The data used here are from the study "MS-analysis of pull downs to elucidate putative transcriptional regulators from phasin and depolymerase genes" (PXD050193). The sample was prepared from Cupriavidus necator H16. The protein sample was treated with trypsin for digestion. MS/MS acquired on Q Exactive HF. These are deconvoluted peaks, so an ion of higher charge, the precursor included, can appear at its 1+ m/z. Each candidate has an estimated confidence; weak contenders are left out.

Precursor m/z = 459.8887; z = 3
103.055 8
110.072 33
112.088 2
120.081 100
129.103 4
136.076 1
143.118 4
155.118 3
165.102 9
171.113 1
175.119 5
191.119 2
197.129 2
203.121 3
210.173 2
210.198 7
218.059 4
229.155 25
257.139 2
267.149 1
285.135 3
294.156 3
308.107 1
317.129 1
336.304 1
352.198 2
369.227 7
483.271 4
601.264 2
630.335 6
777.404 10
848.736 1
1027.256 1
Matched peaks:
* 110.07 = imm. H
* 112.09 = imm. R-NH3
* 120.08 = imm. F
* 175.12 = y1
* 218.06 = int. C[+57.0215]G
* 257.14 = int. HF-CO
* 285.14 = int. HF
* 294.16 = int. GVH
* 308.11 = b2
* 317.13 = int. C[+57.0215]GV
* 352.20 = y3-NH3
* 369.23 = y3
* 483.27 = y4
* 601.26 = b5
* 630.34 = y5
* 777.40 = y6
Assignment: FC[+57.0215]GVHFFNPPR (very strong)
PTMs: carbamidomethylation on C2; Elemental formula: C65H88N18O14S; Monoisotopic mass: 1376.6448 Da; Precursor mass error: -0.4 ppm; Cleavages seen: 6 of 10; Protein match: 3-hydroxyacyl-CoA dehydrogenase/enoyl-CoA hydratase family protein (H16_A0461, Q0KEG0); Protein positions: 142-152; Observed mass: 1376.644 Da; Residues the ladder does not order: F1-C2, G3-H5